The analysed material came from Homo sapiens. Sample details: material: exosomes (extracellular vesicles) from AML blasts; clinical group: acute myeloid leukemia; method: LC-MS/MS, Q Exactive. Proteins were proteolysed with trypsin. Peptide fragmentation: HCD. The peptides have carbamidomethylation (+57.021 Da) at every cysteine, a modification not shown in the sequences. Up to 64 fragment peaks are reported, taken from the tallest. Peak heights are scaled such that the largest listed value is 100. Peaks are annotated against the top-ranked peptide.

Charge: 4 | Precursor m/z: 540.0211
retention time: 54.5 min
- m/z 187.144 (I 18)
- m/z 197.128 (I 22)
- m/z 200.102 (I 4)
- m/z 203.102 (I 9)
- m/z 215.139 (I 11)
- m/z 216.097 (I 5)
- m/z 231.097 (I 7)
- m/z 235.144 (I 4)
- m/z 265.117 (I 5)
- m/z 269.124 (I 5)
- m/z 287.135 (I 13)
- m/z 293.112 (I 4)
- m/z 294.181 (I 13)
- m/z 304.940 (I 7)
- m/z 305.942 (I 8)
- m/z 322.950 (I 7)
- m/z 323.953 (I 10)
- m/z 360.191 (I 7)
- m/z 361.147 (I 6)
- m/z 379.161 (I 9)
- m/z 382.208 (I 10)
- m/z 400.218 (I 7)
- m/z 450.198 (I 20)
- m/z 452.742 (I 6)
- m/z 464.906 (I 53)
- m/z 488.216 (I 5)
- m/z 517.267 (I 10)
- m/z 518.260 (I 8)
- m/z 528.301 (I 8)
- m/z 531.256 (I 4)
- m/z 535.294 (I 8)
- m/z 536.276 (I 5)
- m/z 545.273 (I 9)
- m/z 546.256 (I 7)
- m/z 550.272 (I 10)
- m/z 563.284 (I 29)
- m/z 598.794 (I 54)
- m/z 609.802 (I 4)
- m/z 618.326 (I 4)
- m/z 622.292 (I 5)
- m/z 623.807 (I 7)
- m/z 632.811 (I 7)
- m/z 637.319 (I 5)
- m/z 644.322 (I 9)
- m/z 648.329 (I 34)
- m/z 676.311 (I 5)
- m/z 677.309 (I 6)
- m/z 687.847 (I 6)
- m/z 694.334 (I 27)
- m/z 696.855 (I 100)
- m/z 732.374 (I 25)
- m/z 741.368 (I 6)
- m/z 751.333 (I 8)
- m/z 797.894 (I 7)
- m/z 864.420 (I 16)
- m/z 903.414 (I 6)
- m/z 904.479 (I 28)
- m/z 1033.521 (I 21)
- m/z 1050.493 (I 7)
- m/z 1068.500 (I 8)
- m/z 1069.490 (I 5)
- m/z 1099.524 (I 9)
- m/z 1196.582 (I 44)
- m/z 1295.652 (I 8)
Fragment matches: y2 at 294.181; y7 at 904.479; y7²⁺ at 452.742; y8 at 1033.521; y8²⁺ at 517.267; y9 at 1196.582; y9²⁺ at 598.794; y10 at 1295.652; y10²⁺ at 648.329; y11²⁺ at 696.855; y11³⁺ at 464.906; y12²⁺ at 732.374; y13²⁺ at 797.894; b3 at 379.161; b4 at 450.198; b5 at 563.284; y11-H2O²⁺ at 687.847; b3-H2O at 361.147; b5-H2O at 545.273; b5-NH3 at 546.256; b6-H2O at 676.311; internal PV at 197.128; internal QA at 200.102; internal SQ at 216.097; internal YE-CO at 265.117; internal SQA-H2O at 269.124; internal SQA at 287.135; internal YE at 293.112; internal PVY at 360.191; internal SQAL at 400.218
Proposed sequence: YSQALMAPVYEGYRPHFK 99%
Modifications: none | Molecular formula: C101H145N25O26S | Error: +1.8 ppm | Share of listed intensity explained: 67% | Backbone bonds with an ion: 10 of 17 | Taxon: Homo sapiens | Observed mass: 2156.055 Da | Residues the ladder does not order: Y1-Q3, G12-H16, F17-K18